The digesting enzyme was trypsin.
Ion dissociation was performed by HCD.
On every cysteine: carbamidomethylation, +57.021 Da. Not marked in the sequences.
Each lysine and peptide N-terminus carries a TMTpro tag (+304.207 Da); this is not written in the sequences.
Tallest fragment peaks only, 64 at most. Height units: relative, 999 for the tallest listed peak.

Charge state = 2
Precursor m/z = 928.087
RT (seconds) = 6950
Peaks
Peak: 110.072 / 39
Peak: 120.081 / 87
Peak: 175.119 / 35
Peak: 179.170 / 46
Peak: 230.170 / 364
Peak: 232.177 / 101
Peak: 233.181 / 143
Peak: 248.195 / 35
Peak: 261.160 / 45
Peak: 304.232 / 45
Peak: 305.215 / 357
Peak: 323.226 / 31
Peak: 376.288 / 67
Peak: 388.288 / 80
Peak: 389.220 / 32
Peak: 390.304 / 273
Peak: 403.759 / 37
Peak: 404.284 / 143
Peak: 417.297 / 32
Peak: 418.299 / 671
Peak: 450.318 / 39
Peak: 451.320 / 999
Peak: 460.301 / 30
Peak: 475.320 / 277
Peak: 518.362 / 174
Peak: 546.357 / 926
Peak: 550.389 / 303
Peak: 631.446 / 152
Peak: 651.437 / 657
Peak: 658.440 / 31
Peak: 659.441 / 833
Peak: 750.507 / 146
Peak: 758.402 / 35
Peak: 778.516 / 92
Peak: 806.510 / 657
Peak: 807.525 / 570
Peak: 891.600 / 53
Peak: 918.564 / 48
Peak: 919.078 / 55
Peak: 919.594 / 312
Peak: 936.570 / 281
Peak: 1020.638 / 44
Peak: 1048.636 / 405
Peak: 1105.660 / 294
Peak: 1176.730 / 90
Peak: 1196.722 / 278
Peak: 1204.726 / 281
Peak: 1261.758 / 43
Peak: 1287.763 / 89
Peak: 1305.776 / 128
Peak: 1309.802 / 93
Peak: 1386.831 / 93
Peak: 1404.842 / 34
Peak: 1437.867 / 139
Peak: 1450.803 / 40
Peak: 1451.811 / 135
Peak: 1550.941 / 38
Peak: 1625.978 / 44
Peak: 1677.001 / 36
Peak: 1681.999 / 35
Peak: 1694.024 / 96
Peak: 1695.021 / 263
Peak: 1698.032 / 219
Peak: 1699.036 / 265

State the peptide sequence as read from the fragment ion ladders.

In neutral form, the 2+ precursor at m/z 928.087 has a mass of 1854.159 Da.

y ladder from the C-terminus, baseline water + proton = 19.018:
y1 451.320: +432.302 = K(+304.21)
y2 550.389: +99.069 = V
y3 651.437: +101.048 = T
y4 750.507: +99.070 = V
y5 807.525: +57.018 = G
y6 936.570: +129.045 = E
y8 1196.722: +260.152 = a gap that may be F + L/I (this step gives no order)
y9 1309.802: +113.080 = L/I
y ion 1437.867: +128.065 = a gap that may be Q, or A + G (this step gives no order)
The whole peptide (MH+) lies 417.30 above the last y ion, matching L/I with the terminal +304.21

Series: b; read from: N-terminus; start: a proton (1.007):
b1 418.299: +417.292 = L/I with the terminal +304.21
b2 475.320: +57.021 = G
b3 546.357: +71.037 = A
b4 659.441: +113.084 = L/I
b5 806.510: +147.069 = F
b6 919.594: +113.084 = L/I
b7 1048.636: +129.042 = E
b8 1105.660: +57.024 = G
b9 1204.726: +99.066 = V
b10 1305.776: +101.050 = T
b11 1404.842: +99.066 = V
(MH+ - H2O) less the final b ion: 432.31 = K(+304.21)

The peptide in the match is LGAIFLEGVTVK, at 1854.148 Da by calculation. Caveat: nothing in these steps tells L from I.

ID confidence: 99%
Marked peaks: 451.320 (y_1) | 546.357 (b_3) | 659.441 (b_4) | 418.299 (b_1) | 651.437 (y_3) | 806.510 (b_5) | 807.525 (y_5) | 1048.636 (b_7) | 305.215 (cleaved tag) | 919.594 (b_6) | 550.389 (y_2) | 1105.660 (b_8) | 936.570 (y_6) | 1204.726 (b_9) | 1196.722 (y_8) | 475.320 (b_2) | 390.304 (a_1) | 518.362 (a_3) | 631.446 (a_4) | 750.507 (y_4) | 1437.867 (y_11) | 1305.776 (b_10) | 1309.802 (y_9) | 1386.831 (b_11-H2O) | 778.516 (a_5) | 1176.730 (a_9) | 1287.763 (b_10-H2O) | 120.081 (imm F) | 919.078 (precursor-H2O++) | 891.600 (a_6) | 918.564 (y_6-H2O) | 261.160 (internal-IF) | 1020.638 (a_7) | 1404.842 (b_11) | 389.220 (internal-GAIF)